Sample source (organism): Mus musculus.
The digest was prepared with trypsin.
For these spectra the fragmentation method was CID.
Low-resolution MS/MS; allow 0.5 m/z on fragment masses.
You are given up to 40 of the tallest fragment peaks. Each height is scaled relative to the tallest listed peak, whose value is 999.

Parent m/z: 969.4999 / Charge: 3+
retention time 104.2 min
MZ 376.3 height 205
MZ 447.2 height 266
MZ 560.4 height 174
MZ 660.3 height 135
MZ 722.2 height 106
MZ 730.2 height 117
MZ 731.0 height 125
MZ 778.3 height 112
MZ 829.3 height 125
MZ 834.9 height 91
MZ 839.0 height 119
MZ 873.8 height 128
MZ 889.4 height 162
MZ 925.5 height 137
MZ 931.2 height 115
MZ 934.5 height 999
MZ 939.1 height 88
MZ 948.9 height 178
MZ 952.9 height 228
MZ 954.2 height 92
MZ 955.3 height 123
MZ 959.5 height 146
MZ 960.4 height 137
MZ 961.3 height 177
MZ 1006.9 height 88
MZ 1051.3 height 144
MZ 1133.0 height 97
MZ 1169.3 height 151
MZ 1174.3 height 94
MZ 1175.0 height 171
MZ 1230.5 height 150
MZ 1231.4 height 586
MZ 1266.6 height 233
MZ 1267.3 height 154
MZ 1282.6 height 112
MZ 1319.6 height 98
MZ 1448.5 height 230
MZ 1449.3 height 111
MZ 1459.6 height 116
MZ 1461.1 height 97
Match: (tmt)-TEAEEGLC(cam)LSQPSMDGILDAIAK(tmt) (fairly confident)
Chemical formula: C118[13C]8H210N28[15N]2O43S2 | Monoisotopic mass: 2905.4819 Da | Protein: Exocyst complex component 3 (Exoc3, Q6KAR6) | Location: 524-546 | Measured neutral mass: 2905.478 Da | Stretches of unproven order: T1-E4, E5-L7, C8-S10, Q11-A20
Fragment annotation:
376.3: y1
447.2: y2
560.4: y3
660.3: b4
959.5: b7
1319.6: b10
1174.3: b20++
1230.5: b21++